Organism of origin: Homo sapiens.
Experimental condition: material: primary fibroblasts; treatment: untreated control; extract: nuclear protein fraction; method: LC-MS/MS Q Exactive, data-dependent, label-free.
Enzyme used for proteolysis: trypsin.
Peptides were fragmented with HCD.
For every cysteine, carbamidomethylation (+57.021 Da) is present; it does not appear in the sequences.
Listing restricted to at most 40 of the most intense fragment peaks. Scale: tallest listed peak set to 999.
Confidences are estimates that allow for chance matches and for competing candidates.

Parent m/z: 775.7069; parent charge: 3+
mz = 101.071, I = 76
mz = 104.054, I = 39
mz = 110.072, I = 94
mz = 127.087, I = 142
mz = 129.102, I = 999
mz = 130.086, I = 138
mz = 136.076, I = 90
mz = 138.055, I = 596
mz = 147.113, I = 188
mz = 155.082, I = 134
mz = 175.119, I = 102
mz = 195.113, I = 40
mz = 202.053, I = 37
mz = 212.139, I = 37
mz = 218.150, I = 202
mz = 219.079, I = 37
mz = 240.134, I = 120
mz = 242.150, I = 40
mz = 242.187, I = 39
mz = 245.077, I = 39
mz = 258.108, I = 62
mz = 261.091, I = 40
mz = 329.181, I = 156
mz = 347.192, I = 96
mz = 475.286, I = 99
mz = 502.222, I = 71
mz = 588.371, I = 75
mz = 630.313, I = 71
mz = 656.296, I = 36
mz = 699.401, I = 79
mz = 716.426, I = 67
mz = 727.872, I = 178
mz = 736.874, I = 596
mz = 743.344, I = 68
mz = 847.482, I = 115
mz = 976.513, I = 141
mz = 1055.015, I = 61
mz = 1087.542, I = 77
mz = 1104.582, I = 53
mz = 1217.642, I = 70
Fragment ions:
y1 +K: 147.113
y2 +A: 218.150
y3 +E: 347.192
y4 +K: 475.286
y5 +L: 588.371
y6 +Q: 716.426
y7 +M: 847.482
y8 +E: 976.513
y9 +Q: 1104.582
y10 +L: 1217.642
b2 +AM(ox): 219.079
y1-H2O: 129.102
y1-NH3: 130.086
y3-H2O: 329.181
y6-NH3: 699.401
y9-NH3: 1087.542
b2-CH4SO: 155.082
immonium Q: 101.071
immonium M: 104.054
Plausible peptides:
  AM(ox)KDEEKMELQEMQLKEAK (low, 50%)
  AM(ox)KDEEKMEIQEMQLKEAK (low, 50%)
Leucine and isoleucine cannot be told apart here.
Precursor neutral mass: 2324.099 Da